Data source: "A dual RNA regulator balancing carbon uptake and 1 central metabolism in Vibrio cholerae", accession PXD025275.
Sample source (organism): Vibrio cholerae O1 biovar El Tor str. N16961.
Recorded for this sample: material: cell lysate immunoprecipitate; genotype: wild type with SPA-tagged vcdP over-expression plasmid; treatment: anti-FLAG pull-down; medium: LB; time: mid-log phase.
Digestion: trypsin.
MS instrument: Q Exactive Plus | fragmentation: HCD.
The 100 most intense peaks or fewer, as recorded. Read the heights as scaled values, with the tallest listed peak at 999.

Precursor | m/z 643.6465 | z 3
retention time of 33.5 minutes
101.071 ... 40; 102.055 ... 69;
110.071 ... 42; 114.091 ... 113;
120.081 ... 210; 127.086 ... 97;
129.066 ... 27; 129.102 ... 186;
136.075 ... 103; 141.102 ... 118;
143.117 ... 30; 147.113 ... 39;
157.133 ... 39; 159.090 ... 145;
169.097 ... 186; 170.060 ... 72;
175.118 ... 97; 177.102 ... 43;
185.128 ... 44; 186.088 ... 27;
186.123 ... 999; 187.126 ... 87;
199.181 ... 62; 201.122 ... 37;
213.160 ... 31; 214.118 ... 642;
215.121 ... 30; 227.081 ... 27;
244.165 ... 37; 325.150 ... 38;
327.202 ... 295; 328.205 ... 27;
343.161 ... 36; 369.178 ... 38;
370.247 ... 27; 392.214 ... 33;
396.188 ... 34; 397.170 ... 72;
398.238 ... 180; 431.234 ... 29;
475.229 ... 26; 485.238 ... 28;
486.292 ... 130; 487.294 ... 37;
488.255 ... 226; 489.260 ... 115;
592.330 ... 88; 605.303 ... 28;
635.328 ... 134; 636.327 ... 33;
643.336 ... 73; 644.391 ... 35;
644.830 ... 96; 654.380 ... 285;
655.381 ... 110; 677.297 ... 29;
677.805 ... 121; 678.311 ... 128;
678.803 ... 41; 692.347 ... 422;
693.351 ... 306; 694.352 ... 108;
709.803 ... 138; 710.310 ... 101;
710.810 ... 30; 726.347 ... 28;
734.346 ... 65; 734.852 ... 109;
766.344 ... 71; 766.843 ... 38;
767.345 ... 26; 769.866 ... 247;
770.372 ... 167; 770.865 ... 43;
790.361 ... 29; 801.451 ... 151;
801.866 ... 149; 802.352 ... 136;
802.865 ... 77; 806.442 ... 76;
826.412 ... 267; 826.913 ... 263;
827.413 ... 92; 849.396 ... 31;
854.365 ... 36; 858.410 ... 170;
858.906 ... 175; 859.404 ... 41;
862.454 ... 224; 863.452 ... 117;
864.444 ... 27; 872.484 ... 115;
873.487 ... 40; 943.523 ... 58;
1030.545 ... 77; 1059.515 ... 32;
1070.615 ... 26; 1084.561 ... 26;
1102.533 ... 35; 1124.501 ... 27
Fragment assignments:
186.123 → a2
214.118 → b2
692.347 → y7
693.351 → y7 M+1
327.202 → b3
826.412 → b9-NH3
769.866 → y17-CH4SO 2+
488.255 → y5
862.454 → y9
120.081 → immonium F
398.238 → b4
858.906 → y18 2+ M+1
858.410 → y18 2+
770.372 → y17-CH4SO 2+ M+1
801.866 → y17 2+
709.803 → y15 2+
635.328 → y6
678.311 → y15-CH4SO 2+ M+1
677.805 → y15-CH4SO 2+
863.452 → y9 M+1
489.260 → y5 M+1
734.852 → y16-CH4SO 2+ M+1
694.352 → y7 M+2
710.310 → y15 2+ M+1
175.118 → y1
827.413 → b9-NH3 M+1
187.126 → a2 M+1
766.344 → y16 2+
734.346 → y16-CH4SO 2+
185.128 → int IA
859.404 → y18 2+ M+2
101.071 → int GA-CO
157.133 → int IA-CO
766.843 → y16 2+ M+1
636.327 → y6 M+1
849.396 → y18-H2O 2+
213.160 → int VI
215.121 → b2 M+1
710.810 → y15 2+ M+2
431.234 → y4
186.088 → int AN
129.066 → int GA
370.247 → a4
328.205 → b3 M+1
1124.501 → b12
767.345 → y16 2+ M+2
Proposed sequence: NVIAIGAGM[Oxidation]SDGIGFGANAR plus a sodium ion in place of a proton (+21.982 Da), site not determined, 90%
Protein: Glycerol-3-phosphate dehydrogenase [NAD(P)+] (gpsA, Q9KNT0)
Location: 204-223
Taxon: Vibrio cholerae